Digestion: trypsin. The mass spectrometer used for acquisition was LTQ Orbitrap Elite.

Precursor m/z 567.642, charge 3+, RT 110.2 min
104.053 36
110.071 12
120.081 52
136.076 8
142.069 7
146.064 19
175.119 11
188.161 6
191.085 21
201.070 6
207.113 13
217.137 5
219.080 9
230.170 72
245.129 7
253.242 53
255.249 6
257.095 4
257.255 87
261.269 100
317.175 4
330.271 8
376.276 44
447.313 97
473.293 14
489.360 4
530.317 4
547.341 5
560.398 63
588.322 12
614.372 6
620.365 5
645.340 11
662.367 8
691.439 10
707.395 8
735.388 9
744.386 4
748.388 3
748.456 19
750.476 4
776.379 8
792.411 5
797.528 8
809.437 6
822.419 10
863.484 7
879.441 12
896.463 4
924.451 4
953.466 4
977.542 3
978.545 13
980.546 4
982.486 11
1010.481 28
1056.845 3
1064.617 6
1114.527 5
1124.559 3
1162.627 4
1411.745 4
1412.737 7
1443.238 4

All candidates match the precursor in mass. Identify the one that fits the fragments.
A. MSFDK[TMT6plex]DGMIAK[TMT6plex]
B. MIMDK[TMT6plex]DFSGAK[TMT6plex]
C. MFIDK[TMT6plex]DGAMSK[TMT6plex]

Option A. Per candidate, the matched b and y ions number 9 for A, 3 for B and 1 for C.

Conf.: 99%
Ion assignments: immonium M = 104.05, immonium F = 120.08, a2 = 191.09, b2-H2O = 201.07, b2 = 219.08, intact tag = 230.17, y1 = 376.28, y2 = 447.31, int. K[TMT6plex]DG = 530.32, y3 = 560.40, int. DK[TMT6plex]D = 588.32, int. FDK[TMT6plex] = 620.37, int. DK[TMT6plex]DG = 645.34, y4 = 691.44, int. SFDK[TMT6plex] = 707.40, int. FDK[TMT6plex]D = 735.39, y5 = 748.46, y6 = 863.48, b6 = 953.47, a7 = 982.49, b7 = 1010.48